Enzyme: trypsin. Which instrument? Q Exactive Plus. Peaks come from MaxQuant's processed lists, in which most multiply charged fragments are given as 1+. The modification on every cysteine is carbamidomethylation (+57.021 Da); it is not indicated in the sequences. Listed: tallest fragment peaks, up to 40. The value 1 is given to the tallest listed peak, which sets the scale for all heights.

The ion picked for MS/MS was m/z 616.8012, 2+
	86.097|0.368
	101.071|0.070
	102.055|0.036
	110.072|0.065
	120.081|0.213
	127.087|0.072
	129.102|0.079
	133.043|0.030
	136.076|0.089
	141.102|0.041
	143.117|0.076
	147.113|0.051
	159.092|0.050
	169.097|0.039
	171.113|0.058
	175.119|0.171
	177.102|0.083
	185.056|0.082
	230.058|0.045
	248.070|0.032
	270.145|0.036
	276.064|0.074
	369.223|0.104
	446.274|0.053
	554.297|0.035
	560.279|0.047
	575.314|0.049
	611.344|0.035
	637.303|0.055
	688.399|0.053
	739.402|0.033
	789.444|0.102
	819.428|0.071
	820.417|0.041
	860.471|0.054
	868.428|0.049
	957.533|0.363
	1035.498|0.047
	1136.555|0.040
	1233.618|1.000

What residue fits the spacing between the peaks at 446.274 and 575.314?
Spacing 129.040 -> glutamate (E), residue mass 129.043.

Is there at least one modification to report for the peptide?
Modifications to report: none.

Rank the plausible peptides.
CDPATLEASLR
Estimated probability: 99%
Close rivals: none found

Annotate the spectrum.
Imm-L/I (86.097), Imm-E (102.055), a1 (133.043), y1 (175.119), a2 (248.070), PAT internal (270.145), b2 (276.064), y4 (446.274), y5 (575.314), y6 (688.399), y7 (789.444), y9 (957.533)